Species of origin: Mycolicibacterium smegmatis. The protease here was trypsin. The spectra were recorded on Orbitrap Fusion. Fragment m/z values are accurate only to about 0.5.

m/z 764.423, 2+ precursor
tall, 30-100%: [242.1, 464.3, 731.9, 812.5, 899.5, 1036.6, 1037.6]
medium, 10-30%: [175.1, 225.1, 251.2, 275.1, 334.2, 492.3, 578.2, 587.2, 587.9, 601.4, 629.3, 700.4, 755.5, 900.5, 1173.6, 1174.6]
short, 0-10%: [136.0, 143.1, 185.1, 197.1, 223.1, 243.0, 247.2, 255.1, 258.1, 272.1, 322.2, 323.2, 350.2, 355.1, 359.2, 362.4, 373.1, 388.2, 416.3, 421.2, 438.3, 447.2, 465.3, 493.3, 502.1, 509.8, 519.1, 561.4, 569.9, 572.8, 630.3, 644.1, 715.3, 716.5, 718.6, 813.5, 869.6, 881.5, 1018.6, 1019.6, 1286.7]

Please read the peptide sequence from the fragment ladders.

Precursor m/z 764.423 at 2+ works out to 1526.831 Da neutral mass.

y series from the C-terminal end, starting value H2O + H+ (19.018):
y1 175.1: +156.1 = R
y2 272.1: +97.0 = P
y3 359.2: +87.1 = S
y 715.3: +356.1 = a gap (residues unknown)
y 812.5: +97.2 = P
y 899.5: +87.0 = S
y 1036.6: +137.1 = H
y 1173.6: +137.0 = H
y 1286.7: +113.1 = L/I
How far from the last y ion to MH+? 241.1 = a mass that would fit K/Q + L/I

b ions in order from the N-terminus, measured from a proton (1.007):
b2 143.1: +142.1 = maybe A + A
b3 242.1: +99.0 = V
b5 492.3: +250.2 = a mass that would fit H + L/I, or S + Y
b6 629.3: +137.0 = H
b7 716.5: +87.2 = S

The steps fix <gap 142.1>VLHHSP<gap 356.1>SPR, where a mass stands for residues that they leave open. L stands for leucine or isoleucine, which have the same mass.

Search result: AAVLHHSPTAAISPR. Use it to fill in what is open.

Gap 142.1 -> AA (142.074)
Gap 356.1 -> TAAI (356.206)
The peptide's calculated mass is 1526.832 Da.

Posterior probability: 99%
Ion assignments: y1 175.1, y2 272.1, y3 359.2, y7 715.3, y8 812.5, y9 899.5, y10 1036.6, y11 1173.6, y11++ 587.2, y12 1286.7, b2 143.1, b3 242.1, b5 492.3, b6 629.3, b7 716.5, y2-NH3 255.1, y9-H2O 881.5, y10-H2O 1018.6, y10-H2O++ 509.8, b3-NH3 225.1, a5 464.3, a6 601.4, precursor-H2O++ 755.5, b5 13C 493.3, b6 13C 630.3, y9 13C 900.5, y10 13C 1037.6, y11 13C 1174.6